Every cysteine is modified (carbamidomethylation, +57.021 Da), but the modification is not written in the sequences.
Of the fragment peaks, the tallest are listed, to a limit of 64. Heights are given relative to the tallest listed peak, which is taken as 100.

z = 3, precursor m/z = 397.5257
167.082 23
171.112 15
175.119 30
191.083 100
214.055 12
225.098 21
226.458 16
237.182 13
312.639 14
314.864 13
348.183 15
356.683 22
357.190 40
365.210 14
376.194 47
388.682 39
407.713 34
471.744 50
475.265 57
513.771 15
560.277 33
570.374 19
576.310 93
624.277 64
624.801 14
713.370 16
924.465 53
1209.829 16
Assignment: TM(+15.99)GATHTVNSR (prob. 0.99)
Backbone bonds with an ion: 7 of 10
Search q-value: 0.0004
Protein: S-(Hydroxymethyl)mycothiol dehydrogenase (SRIMR7_27450, A0ABY3Z6Y7)
Organism: Streptomyces rimosus
Residues whose order the peaks leave open: T1-M2, G3-A4, N9-S10
Fragment matches: y1 = 175.119, y6-H2O 2+ = 348.183, y6 2+ = 357.190, y3 = 376.194, y7 2+ = 407.713, y9 2+ = 471.744, y4 = 475.265, y5 = 576.310, y6 = 713.370, y9-H2O = 924.465

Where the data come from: The sample comes from Streptomyces rimosus subsp. rimosus. Experimental condition: material: cells. Proteins were subjected to digestion with trypsin. The mass spectrometer was Q Exactive HF. Processing: isotope clusters collapsed and converted to charge 1; other peaks left as measured.